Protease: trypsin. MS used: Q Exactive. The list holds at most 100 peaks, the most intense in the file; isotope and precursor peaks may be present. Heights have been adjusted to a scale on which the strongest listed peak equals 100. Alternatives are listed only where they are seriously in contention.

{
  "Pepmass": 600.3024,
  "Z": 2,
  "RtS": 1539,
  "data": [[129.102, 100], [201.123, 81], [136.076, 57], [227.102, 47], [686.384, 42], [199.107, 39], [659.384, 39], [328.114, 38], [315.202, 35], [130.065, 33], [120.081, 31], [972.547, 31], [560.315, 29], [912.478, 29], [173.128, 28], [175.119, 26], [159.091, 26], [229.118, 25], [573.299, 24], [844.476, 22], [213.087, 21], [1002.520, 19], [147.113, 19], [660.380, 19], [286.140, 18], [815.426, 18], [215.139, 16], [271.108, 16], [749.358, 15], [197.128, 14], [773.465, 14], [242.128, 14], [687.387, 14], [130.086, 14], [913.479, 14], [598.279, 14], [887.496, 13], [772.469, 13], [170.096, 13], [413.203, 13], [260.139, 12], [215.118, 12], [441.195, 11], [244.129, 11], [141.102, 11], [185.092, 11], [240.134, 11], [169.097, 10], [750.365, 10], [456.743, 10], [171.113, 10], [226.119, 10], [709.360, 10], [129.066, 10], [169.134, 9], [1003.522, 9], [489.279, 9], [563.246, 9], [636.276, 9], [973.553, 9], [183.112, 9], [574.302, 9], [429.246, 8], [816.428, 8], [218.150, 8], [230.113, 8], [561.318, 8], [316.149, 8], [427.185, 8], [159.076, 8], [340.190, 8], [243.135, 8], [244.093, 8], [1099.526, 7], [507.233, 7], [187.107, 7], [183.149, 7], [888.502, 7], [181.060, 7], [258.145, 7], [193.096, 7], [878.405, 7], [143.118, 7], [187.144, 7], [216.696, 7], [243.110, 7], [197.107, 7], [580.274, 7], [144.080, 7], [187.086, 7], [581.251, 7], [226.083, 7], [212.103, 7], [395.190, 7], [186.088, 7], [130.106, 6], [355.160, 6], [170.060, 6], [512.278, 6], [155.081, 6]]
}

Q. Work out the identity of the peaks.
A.
  147.113 y1 +K
  218.150 y2 +A
  315.202 y3 +P
  429.246 y4 +N
  573.299 y6 +GS
  686.384 y7 +L
  815.426 y8 +E
  912.478 y9 +P
  456.743 y9²⁺
  129.102 y1-H2O
  130.086 y1-NH3
  201.123 y2-NH3
  260.139 a2
  240.134 internal LGS-H2O
  258.145 internal LGS
  598.279 internal PELGSN
  159.091 imm W
  130.106 y1-H2O isotope
  574.302 y6 isotope
  687.387 y7 isotope
  816.428 y8 isotope
  913.479 y9 isotope

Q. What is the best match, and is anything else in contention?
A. WTPELGSNPAK
Conf.: 0.90

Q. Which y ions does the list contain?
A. y1, y2, y3, y4, y6, y7, y8 and y9.

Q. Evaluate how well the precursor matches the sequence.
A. The error is -6.7 ppm relative to the theoretical m/z of 600.3064.

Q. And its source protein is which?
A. Eukaryotic translation initiation factor 3 subunit B (PRT1, A0A177D327, Alternaria alternata), residues 379 to 389.

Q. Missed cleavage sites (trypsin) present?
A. Missed sites: 0.